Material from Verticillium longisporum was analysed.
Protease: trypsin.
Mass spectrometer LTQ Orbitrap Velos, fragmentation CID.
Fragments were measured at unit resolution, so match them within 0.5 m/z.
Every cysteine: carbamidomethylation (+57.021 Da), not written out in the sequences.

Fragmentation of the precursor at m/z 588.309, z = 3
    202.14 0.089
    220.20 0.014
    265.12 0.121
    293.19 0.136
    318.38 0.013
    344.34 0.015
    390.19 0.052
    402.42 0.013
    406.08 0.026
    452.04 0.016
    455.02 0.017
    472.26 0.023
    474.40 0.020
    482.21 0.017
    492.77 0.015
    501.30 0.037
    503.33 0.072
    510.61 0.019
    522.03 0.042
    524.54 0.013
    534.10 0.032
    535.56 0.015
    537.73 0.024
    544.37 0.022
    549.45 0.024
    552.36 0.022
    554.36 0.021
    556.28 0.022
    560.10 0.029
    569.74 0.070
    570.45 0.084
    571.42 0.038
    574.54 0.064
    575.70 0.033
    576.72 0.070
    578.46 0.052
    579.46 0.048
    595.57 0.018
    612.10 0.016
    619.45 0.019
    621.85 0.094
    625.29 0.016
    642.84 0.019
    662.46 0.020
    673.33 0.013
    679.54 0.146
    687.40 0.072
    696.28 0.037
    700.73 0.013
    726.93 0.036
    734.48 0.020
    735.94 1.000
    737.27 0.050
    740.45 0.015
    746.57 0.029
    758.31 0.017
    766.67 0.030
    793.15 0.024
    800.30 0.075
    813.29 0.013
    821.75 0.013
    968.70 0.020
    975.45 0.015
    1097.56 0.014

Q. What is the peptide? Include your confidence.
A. YELDSLAHFLALTNR
How sure: 99%
Also possible: none

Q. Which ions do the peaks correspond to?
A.
| m/z | ion |
|---|---|
| 265.12 | a2 |
| 293.19 | b2 |
| 390.19 | y3 |
| 406.08 | b3 |
| 503.33 | y4 |
| 522.03 | y9²⁺ |
| 556.28 | y5-H2O |
| 578.46 | y10²⁺ |
| 621.85 | y11²⁺ or b11-H2O²⁺ |
| 679.54 | y12²⁺ |
| 726.93 | y13-H2O²⁺ |
| 735.94 | y13²⁺ |

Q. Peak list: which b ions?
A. b2 and b3.

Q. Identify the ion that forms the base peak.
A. m/z 735.94 represents y13²⁺, namely the last 13 residues (LDSLAHFLALTNR), charge 2+.

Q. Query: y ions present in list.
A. y3, y4, y9, y10, y12 and y13.